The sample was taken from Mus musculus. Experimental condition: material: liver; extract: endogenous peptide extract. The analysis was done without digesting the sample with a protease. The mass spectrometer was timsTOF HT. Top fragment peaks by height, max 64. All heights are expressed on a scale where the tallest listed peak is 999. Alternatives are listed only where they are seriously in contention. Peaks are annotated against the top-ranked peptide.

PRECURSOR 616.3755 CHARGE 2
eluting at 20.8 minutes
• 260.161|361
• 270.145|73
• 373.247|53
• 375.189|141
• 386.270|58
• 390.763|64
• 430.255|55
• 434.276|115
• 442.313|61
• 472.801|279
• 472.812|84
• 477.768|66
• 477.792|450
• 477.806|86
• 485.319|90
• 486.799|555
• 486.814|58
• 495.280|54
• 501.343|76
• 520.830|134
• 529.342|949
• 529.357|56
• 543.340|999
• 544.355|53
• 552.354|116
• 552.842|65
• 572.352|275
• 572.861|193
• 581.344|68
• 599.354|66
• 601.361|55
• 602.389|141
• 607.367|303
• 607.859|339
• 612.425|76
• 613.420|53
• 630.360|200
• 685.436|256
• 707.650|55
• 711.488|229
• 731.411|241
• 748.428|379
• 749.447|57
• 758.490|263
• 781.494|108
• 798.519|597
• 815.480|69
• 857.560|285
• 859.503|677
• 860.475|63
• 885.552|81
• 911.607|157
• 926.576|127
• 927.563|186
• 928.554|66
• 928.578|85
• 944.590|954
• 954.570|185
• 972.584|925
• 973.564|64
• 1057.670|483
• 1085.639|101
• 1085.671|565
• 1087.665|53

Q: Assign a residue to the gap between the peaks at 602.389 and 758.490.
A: Spacing 156.101 -> arginine (R), residue mass 156.101.

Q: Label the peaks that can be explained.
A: 260.161 [y2], 270.145 [b3-H2O], 373.247 [y3], 375.189 [b4], 430.255 [b8++], 472.801 [y8++], 477.792 [b9-H2O++], 485.319 [int. VRTK], 486.799 [b9++], 501.343 [y4], 520.830 [y9-NH3++], 529.342 [y9++], 543.340 [b10++], 572.861 [y10++], 602.389 [y5], 607.367 [precursor-H2O++], 607.859 [precursor-NH3++], 630.360 [b6], 731.411 [b7], 758.490 [y6], 857.560 [y7], 859.503 [b8], 926.576 [y8-H2O], 927.563 [y8-NH3], 944.590 [y8], 954.570 [b9-H2O], 972.584 [b9], 1057.670 [y9], 1085.671 [b10]

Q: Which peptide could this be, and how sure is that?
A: SSLSVRTKLLQ (0.99)

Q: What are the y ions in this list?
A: y2, y3, y4, y5, y6, y7, y8, y9 and y10.

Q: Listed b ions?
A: b4, b6, b7, b8, b9 and b10.

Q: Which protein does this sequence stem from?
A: Ethylmalonyl-CoA decarboxylase (Echdc1, Q9D9V3), residues 31 to 41.